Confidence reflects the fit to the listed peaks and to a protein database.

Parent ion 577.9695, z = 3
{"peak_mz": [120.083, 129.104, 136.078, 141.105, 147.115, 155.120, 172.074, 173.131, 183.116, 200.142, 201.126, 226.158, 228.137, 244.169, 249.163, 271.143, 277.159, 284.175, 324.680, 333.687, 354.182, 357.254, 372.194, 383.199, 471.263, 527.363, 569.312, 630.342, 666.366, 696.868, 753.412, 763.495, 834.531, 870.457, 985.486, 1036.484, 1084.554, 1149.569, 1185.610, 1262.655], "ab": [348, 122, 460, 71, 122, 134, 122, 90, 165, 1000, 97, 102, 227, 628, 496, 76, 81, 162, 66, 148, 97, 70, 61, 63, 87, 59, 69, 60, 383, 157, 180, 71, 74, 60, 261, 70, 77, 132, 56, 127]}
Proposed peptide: YIGNVTVN[Deamidated]GFPGIDHK (0.99)
PTMs: deamidation on N8; Elemental formula: C79H118N20O24; Calculated monoisotopic mass: 1730.8628 Da; Explained intensity: 52%; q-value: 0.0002; Order not shown by the fragments: Y1-I2, G3-V5, G9-F10, G12-D14
Fragment matches: Imm-F at 120.083; y1-H2O at 129.104; Imm-Y at 136.078; y1 at 147.115; internal GN at 172.074; internal VT-CO at 173.131; internal VT-H2O at 183.116; internal VT at 201.126; a2 at 249.163; internal GNV at 271.143; b2 at 277.159; y2 at 284.175; y6-H2O^2+ at 324.680; y6^2+ at 333.687; internal GNVT at 372.194; internal PGID at 383.199; y5 at 569.312; y6 at 666.366; y8 at 870.457; y9 at 985.486; y10 at 1084.554; y11 at 1185.610

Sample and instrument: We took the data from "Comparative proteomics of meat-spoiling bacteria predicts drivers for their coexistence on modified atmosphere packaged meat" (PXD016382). Experimental condition: material: bacterial cells; medium: meat simulation medium; time: exponential growth phase. Proteins were subjected to digestion with trypsin. Spectra were acquired by HCD fragmentation; the instrument was Q Exactive HF-X.